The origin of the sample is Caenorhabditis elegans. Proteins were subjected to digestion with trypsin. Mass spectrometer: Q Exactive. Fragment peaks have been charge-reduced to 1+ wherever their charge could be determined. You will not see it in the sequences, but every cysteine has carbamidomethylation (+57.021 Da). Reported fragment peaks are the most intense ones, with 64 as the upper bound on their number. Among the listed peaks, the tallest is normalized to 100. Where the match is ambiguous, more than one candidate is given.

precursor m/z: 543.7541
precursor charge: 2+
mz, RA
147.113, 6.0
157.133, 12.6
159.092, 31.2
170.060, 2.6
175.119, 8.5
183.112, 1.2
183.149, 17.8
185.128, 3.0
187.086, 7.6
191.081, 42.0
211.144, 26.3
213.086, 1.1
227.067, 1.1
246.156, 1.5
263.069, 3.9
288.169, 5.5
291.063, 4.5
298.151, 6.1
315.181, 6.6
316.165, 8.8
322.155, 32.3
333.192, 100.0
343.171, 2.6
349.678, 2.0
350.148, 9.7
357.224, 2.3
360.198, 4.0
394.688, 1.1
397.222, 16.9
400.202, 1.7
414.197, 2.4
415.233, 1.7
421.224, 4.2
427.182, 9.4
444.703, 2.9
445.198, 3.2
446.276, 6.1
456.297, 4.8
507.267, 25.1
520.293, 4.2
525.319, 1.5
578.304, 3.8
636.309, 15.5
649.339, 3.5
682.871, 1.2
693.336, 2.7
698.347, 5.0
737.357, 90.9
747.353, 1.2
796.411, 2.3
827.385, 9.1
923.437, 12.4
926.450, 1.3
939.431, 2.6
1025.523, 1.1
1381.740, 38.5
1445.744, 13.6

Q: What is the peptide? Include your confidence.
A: YWTEFNAR (prob. 99%)

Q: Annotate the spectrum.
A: 737.36 [y6] | 322.16 [a2] | 159.09 [Imm-W] | 507.27 [y4] | 636.31 [y5] | 923.44 [y7] | 350.15 [b2] | 175.12 [y1] | 360.20 [y3] | 343.17 [y3-NH3] | 246.16 [y2]

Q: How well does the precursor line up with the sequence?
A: With a calculated m/z of 543.7538, the error comes to +0.6 ppm.

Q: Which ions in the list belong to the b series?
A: b2.

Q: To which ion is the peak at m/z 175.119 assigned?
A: m/z 175.119 is due to y1, that is, the last residue (R), charge 1+.